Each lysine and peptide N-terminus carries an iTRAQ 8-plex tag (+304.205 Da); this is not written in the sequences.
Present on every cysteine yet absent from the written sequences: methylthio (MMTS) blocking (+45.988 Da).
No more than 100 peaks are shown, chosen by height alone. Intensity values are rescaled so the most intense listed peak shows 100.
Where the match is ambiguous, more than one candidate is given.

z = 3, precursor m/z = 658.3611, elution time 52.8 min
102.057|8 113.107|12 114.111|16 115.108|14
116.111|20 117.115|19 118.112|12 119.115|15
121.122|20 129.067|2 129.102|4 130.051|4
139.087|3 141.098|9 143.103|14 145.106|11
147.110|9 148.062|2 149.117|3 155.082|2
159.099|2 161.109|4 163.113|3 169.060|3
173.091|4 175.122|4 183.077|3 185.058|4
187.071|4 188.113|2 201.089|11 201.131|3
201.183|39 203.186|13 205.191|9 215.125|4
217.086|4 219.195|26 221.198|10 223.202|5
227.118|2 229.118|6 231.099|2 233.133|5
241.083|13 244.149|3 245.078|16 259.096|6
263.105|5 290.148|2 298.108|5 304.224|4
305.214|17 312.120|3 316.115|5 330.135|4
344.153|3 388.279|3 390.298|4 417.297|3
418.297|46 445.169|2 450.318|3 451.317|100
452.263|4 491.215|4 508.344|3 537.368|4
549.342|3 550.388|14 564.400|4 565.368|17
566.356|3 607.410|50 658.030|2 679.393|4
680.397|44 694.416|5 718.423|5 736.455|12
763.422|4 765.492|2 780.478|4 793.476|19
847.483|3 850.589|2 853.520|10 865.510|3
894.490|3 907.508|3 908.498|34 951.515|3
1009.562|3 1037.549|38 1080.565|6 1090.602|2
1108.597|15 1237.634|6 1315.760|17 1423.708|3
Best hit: IFDIDEAEEGVK
Est. probability: 99%
Not ruled out: none
Chemical formula: C74[13C]14H141N19[15N]2O29
Monoisotopic mass: 1972.0614 Da
Bond coverage: 11 of 11
Explained peaks:
E immonium	102.057
reporter	113.107
reporter	114.111
reporter	115.108
reporter	116.111
reporter	117.115
reporter	118.112
reporter	119.115
reporter	121.122
internal EG-H2O	169.060
internal EA-H2O	183.077
internal EG	187.071
internal EA	201.089
internal DI	229.118
internal DE	245.078
internal FD	263.105
cleaved tag	305.214
internal DEA	316.115
a1	390.298
b1	418.297
y1	451.317
internal FDID	491.215
a2	537.368
y2	550.388
b2	565.368
y3	607.410
b3	680.397
y4	736.455
b4	793.476
y5-H2O	847.483
y5	865.510
b5	908.498
a6	1009.562
b6	1037.549
b7	1108.597
b8	1237.634
b10	1423.708

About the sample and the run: The material is from Homo sapiens. Sample details: strain: Calu-3; material: cells. The digestion used trypsin. The data come from TripleTOF 5600.